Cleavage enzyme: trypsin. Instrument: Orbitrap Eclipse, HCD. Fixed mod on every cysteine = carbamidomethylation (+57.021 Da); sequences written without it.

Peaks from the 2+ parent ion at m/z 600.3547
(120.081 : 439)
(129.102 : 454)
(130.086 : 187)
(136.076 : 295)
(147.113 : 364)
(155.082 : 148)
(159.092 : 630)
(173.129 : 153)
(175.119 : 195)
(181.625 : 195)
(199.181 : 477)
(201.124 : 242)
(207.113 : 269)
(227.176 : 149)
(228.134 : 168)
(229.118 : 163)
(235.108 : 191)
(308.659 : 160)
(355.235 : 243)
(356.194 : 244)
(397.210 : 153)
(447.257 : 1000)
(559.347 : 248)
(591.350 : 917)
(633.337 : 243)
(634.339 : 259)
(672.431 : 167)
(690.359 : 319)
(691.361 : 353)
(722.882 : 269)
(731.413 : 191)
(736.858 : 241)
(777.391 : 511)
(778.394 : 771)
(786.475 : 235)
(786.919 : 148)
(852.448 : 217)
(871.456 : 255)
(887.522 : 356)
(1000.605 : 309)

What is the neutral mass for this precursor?
1198.695 Da, calculated as (m/z − 1.00728) × 2.

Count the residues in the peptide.
11 residues.

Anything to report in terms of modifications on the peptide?
The answer is no.

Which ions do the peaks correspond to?
y1	147.113
y5	559.347
y6	672.431
y7	786.475
y8	887.522
y9	1000.605
y1-H2O	129.102
y1-NH3	130.086
b4-NH3	397.210
precursor-H2O^2+	591.350

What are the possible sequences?
QALTNLGEILK
Match probability: 99%
Other possibilities: nothing close